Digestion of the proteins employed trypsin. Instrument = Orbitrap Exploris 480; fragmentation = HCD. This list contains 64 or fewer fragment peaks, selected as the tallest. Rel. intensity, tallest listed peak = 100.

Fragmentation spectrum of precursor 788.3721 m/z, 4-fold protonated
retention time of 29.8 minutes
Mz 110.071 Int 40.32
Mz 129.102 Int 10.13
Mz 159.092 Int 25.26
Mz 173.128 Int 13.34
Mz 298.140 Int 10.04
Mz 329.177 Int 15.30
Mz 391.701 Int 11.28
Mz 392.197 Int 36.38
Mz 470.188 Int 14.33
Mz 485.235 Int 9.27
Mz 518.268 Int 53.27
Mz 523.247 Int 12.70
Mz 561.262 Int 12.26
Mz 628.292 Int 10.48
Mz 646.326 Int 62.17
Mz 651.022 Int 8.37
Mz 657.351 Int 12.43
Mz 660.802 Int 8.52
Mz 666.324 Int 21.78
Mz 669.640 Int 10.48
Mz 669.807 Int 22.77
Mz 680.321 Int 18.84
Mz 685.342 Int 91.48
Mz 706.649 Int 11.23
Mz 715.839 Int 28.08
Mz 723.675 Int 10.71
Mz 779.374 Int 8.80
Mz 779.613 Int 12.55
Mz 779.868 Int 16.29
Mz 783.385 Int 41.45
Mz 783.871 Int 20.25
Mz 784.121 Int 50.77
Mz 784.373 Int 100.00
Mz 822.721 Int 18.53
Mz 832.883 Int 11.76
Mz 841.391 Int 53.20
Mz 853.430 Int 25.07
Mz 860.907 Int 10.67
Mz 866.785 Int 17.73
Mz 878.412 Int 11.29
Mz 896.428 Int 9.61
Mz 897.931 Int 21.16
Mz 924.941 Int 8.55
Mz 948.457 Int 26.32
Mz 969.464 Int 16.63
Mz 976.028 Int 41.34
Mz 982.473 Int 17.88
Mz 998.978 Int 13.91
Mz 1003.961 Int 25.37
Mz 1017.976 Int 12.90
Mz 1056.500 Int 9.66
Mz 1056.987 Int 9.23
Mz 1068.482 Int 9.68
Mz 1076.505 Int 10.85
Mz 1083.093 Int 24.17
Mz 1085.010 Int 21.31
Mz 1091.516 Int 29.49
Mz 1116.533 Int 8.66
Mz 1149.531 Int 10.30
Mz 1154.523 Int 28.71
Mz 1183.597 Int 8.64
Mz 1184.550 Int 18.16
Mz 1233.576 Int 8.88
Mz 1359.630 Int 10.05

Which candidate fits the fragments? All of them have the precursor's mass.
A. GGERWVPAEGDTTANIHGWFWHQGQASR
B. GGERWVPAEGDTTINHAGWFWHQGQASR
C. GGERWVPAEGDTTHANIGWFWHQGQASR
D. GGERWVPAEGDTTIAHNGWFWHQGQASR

B, peptide GGERWVPAEGDTTINHAGWFWHQGQASR. b and y ions matched in the spectrum: 31 for A, 37 for B, 31 for C and 33 for D.

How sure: 99%
Matched peaks: 110.071 (Imm-H); 159.092 (Imm-W); 298.140 (internal-PAE); 391.701 (b7++); 392.197 (y7++); 470.188 (internal-PAEGD); 485.235 (y8++); 518.268 (y5); 523.247 (y13+++); 561.262 (y14+++); 628.292 (b12++); 646.326 (y6); 657.351 (a6); 666.324 (y17+++); 669.807 (b13-H2O++); 680.321 (y11++); 685.342 (b6); 715.839 (y12++); 723.675 (y19+++); 783.385 (y7); 783.871 (parent-H2O++++); 784.121 (parent-NH3++++); 784.373 (y13++); 822.721 (y22+++); 832.883 (y14-NH3++); 841.391 (y14++); 853.430 (b8); 860.907 (b16++); 878.412 (b23+++); 896.428 (b17++); 897.931 (y15++); 924.941 (b18++); 948.457 (y16++); 969.464 (y8); 982.473 (b9); 998.978 (y17++); 1017.976 (b19++); 1056.500 (y18++); 1076.505 (y19-NH3++); 1085.010 (y19++); 1091.516 (b20++); 1116.533 (y9); 1149.531 (y20++); 1154.523 (b11); 1184.550 (b21++); 1233.576 (y22++); 1359.630 (y11)